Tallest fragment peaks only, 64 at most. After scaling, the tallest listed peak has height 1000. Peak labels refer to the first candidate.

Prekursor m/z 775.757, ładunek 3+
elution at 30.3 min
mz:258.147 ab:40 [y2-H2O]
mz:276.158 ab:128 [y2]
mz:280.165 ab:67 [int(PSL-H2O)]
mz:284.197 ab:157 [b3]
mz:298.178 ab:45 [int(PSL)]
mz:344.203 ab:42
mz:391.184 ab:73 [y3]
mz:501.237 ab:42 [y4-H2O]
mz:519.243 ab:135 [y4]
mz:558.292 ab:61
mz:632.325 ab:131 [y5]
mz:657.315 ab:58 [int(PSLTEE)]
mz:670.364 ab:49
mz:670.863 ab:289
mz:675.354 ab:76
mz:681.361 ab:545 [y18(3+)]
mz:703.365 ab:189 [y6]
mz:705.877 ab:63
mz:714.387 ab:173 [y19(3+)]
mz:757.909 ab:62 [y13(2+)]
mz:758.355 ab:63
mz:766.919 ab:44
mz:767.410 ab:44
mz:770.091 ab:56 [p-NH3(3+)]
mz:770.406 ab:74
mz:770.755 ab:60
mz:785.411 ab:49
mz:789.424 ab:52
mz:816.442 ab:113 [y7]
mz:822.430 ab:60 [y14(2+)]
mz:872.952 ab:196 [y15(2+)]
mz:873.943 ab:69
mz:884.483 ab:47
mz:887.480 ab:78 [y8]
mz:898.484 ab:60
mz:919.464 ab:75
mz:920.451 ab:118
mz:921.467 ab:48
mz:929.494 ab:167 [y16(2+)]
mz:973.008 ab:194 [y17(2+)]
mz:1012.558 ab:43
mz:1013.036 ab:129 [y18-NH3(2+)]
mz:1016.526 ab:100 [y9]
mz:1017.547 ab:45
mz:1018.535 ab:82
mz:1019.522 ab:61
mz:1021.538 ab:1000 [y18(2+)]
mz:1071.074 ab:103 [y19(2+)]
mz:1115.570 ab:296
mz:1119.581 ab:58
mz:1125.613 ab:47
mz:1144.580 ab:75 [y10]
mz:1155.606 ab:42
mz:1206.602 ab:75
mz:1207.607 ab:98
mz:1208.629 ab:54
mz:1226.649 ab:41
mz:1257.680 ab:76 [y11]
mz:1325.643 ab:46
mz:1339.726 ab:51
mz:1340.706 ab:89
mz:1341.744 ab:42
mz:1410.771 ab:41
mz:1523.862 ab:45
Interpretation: AIVPSLTEEKLQEALAIQDEK
How sure: very high
Modifications: none; Chemical formula: C102H173N25O36; Calculated mass: 2324.2475 Da; Cleavages seen: 17 of 20; Protein: protein-secreting ATPase (gspE, Q1D9E1); Order not fixed by the main ion series: A1-I2, E9-K10, E20-K21

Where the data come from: This sample is of Myxococcus xanthus DK 1622 origin. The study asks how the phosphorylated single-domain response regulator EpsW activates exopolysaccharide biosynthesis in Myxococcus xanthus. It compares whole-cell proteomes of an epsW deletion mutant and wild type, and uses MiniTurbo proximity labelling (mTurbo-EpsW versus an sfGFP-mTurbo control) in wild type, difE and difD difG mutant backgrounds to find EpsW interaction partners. Conditions of this sample: strain: DK1622 background; material: cells. Protein digestion was performed with trypsin. Instrument: Orbitrap Exploris 480, HCD.